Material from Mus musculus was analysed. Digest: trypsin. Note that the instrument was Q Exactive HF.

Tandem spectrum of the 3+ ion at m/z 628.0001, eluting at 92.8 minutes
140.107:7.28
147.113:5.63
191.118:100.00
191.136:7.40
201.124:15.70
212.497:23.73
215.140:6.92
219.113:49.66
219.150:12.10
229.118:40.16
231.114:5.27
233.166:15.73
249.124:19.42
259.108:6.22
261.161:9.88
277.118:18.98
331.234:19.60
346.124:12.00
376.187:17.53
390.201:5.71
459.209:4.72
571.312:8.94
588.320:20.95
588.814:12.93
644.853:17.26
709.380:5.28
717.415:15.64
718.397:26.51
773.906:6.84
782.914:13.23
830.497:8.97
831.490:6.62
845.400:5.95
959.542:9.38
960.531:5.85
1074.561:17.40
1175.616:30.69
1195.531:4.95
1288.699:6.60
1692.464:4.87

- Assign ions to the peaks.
  147.113: y(1), 331.234: y(2), 717.415: y(5), 830.497: y(6), 959.542: y(7), 1074.561: y(8), 1175.616: y(9), 1288.699: y(10), 644.853: y(10)(2+), 782.914: y(12)(2+), 219.113: b(2), 571.312: y(4)-H2O, 709.380: y(11)-H2O(2+), 773.906: y(12)-H2O(2+), 191.118: a(2), 201.124: int. VE-CO, 215.140: int. LT, 229.118: int. VE, 233.166: int. FL-CO, 249.124: int. EF-CO, 259.108: int. EF-H2O, 261.161: int. FL, 277.118: int. EF, 346.124: int. TDE, 376.187: int. FVE, 390.201: int. EFL, 459.209: int. LTDE

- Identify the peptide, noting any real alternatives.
    AFVEFLTDEIKEEK[+56.0262]K	90%

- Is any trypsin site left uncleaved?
  1 altogether: after K11.